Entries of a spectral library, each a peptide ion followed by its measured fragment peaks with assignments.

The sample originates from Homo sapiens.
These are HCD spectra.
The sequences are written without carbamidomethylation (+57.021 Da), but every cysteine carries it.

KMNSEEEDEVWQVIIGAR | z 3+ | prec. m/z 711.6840
129.103=17,130.065=5,132.081=9,133.061=26,136.076=4,147.113=5,158.093=5 (y1-NH3),159.092=56 (immonium W),170.060=9,173.129=4,
175.120=19 (y1),187.072=6,187.088=7,187.145=26,197.129=6,204.099=9,215.139=11,235.145=4,245.076=8 (ED internal),246.157=14 (y2),
250.119=2,253.120=4,260.197=2,268.136=5,275.136=7,286.152=7 (y3-NH3),296.197=8,298.120=20,303.144=2,303.178=72 (y3),
315.146=30 (WQ internal),331.234=2,374.120=2 (EED internal),377.184=4,414.214=10 (VWQ internal),416.263=60 (y4),489.272=2,521.244=2,529.347=100 (y5),575.322=2,
575.822=8,628.416=89 (y6),676.349=4,716.431=4,717.437=10,719.302=6 (b6),739.449=13 (y7-NH3),756.474=54 (y7),801.412=2,848.352=6 (b7),
864.506=6,942.555=38 (y8),963.375=7 (b8),965.551=2,966.547=5,1016.486=5,1053.575=4,1092.417=28 (b9),1150.643=6,1173.480=6 (b10-H2O),
1174.469=5 (b10-NH3),1191.486=49 (b10),1194.484=2,1377.574=6 (b11)
Conf.: secure

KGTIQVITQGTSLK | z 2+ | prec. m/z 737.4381
101.071=16 (immonium Q),110.072=100,112.087=14,115.087=10,120.081=21,127.087=13,129.102=81 (y1-H2O),130.087=25 (y1-NH3),136.076=49,147.113=37 (y1),
155.081=8,159.092=7,169.097=10 (b2-NH3),175.119=33,186.087=4,186.124=14 (b2),187.144=8,195.088=5,196.792=41,196.799=10,
197.129=9,213.087=5,226.119=9,228.134=9,242.150=9,260.197=14 (y2),287.171=4 (b3),297.156=9,304.251=6,347.229=12 (y3),
372.260=15 (a4),382.245=8 (b4-H2O),388.748=9,400.255=10 (b4),402.747=14,431.256=9,447.231=10,459.768=10,493.262=8,505.299=18 (y5),
528.314=10 (b5),548.279=10,554.341=24,598.836=8 (b12-H2O++),619.317=4,627.383=16 (b6),639.431=36,667.425=37,677.662=9,706.346=8,
728.432=26 (precursor-H2O++),734.405=28 (y7),740.467=19 (b7),804.483=9,811.399=9,841.517=7 (b8),847.488=39 (y8),946.558=37 (y9),1057.592=12 (y10-NH3),1074.615=34 (y10),
1187.703=8 (y11),1196.660=5 (b12-H2O),1214.673=8 (b12),1345.771=15 (y13)
Conf.: secure

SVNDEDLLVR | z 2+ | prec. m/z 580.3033
114.092=6,125.581=3,143.119=5,146.637=4,159.113=100 (a2),159.125=5,171.113=5,175.120=12 (y1),187.109=27 (b2),292.854=5,
360.175=5,387.271=18 (y3),495.746=6,500.358=23 (y4),615.383=25 (y5),628.870=7,689.397=6,744.427=30 (y6),785.473=11,859.450=20 (y7),
956.471=8 (y8-NH3),966.342=6,973.497=97 (y8)
Conf.: secure

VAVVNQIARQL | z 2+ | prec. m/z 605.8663
102.055=13,103.039=38,110.071=40,117.055=14,120.081=16,129.102=83,131.070=11,132.102=10 (y1),133.086=100,136.075=15,
143.118=27 (a2),171.113=98 (b2),171.150=13,173.128=11,175.097=8,177.112=28,187.144=21,199.108=14,199.145=8,215.139=24,
219.123=13,225.160=11,233.128=21,240.134=20,245.188=8,261.124=16,270.180=47 (b3),294.182=18,328.224=9,344.161=15,
362.172=29,416.263=8 (y3),443.287=26,447.260=7,457.243=12,475.254=10,487.300=32 (y4),516.921=9,520.253=8,526.255=36,
526.589=13,553.651=45,559.281=29,559.614=26,562.980=44,600.383=33 (y5),728.444=26 (y6),751.904=24,787.427=17,789.372=9,
824.416=13,824.917=14,825.452=10 (y7-NH3),829.980=9,838.410=16,842.483=96 (y7),843.969=14,924.533=9 (y8-NH3),929.987=14,941.552=74 (y8),
943.480=11,943.979=16,1040.631=16 (y9),1111.650=14 (y10)
Conf.: secure

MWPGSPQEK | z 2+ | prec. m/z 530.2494
129.102=4 (y1-H2O),130.066=2,130.087=1 (y1-NH3),132.081=2,133.061=1,136.076=2,143.119=2,147.113=2 (y1),155.082=1 (PG internal),159.058=10,
159.091=7 (immonium W),175.119=3,187.086=12,226.120=3 (PQ internal),242.113=1 (PGS internal),245.110=8,258.145=2 (y2-H2O),273.106=3,276.156=1 (y2),290.131=52 (a2),
318.126=19 (b2),355.162=3 (PQE internal),362.684=3 (y7-H2O++),371.689=41 (y7++),373.172=1,467.225=3 (PGSPQ internal),501.266=16 (y4),513.274=1,517.276=1,557.216=2,
570.285=3 (y5-H2O),578.258=1,588.298=6 (y5),596.266=6 (PGSPQE internal),614.270=4,624.309=1,645.319=12 (y6),651.311=1,724.360=8 (y7-H2O),742.371=100 (y7),
861.439=1
Conf.: secure